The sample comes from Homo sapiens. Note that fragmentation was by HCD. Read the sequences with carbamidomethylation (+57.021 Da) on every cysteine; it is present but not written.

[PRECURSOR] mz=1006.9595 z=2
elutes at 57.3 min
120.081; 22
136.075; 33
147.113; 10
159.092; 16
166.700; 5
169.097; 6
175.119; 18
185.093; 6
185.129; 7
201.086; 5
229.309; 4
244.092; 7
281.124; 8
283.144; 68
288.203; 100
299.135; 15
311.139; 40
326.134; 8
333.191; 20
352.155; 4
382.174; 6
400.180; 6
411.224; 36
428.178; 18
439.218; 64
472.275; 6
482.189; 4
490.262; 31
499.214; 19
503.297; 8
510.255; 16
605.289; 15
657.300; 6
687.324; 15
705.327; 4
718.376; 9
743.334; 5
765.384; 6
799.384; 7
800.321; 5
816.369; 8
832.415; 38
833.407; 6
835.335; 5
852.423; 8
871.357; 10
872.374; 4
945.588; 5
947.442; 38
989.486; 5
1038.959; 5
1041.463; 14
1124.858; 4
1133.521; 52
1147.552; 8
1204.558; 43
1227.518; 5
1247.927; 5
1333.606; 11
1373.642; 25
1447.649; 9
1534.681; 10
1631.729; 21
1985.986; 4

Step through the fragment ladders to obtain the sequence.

Given a precursor m/z of 1006.9595 and a charge of 2+, the neutral mass equals 2011.904 Da.

The y series is read from the C-terminus and starts from water plus a proton (19.018):
y1 175.119: +156.101 = R
y2 288.203: +113.084 = L/I
y4 490.262: +202.059 = maybe A + M, or D + S; order not shown
y5 605.289: +115.027 = D
y6 718.376: +113.087 = L/I
y7 832.415: +114.039 = N
y8 947.442: +115.027 = D
y9 1133.521: +186.079 = W
y10 1204.558: +71.037 = A
y11 1333.606: +129.048 = E
y12 1447.649: +114.043 = N
y13 1534.681: +87.032 = S
y14 1631.729: +97.048 = P
Remainder from the last y ion to MH+: 381.18 = a gap that this step does not resolve

b ions: N-terminus first, starting mass one proton (1.007):
b2 311.139: +310.132 = maybe F + Y; order not shown
b3 382.174: +71.035 = A

So far the sequence reads [310.132]APSNEAWDNLD[202.059]LR, with masses in place of the unread parts. Each L may be isoleucine.

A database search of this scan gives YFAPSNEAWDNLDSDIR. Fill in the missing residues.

YF weighs 310.132, for the gap of 310.132.
SD weighs 202.059, for the gap of 202.059.
The peptide's calculated mass is 2011.891 Da.

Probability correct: 99%
Peak identities: 175.119 -> y1 | 288.203 -> y2 | 490.262 -> y4 | 605.289 -> y5 | 718.376 -> y6 | 832.415 -> y7 | 947.442 -> y8 | 1133.521 -> y9 | 1204.558 -> y10 | 1333.606 -> y11 | 1447.649 -> y12 | 1534.681 -> y13 | 1631.729 -> y14 | 816.369 -> y14^2 | 311.139 -> b2 | 382.174 -> b3 | 283.144 -> a2 | 169.097 -> internal AP | 185.093 -> internal PS | 201.086 -> internal EA | 244.092 -> internal NE | 281.124 -> internal PSN-H2O | 299.135 -> internal PSN | 428.178 -> internal PSNE | 499.214 -> internal PSNEA | 120.081 -> imm. F | 136.075 -> imm. Y | 159.092 -> imm. W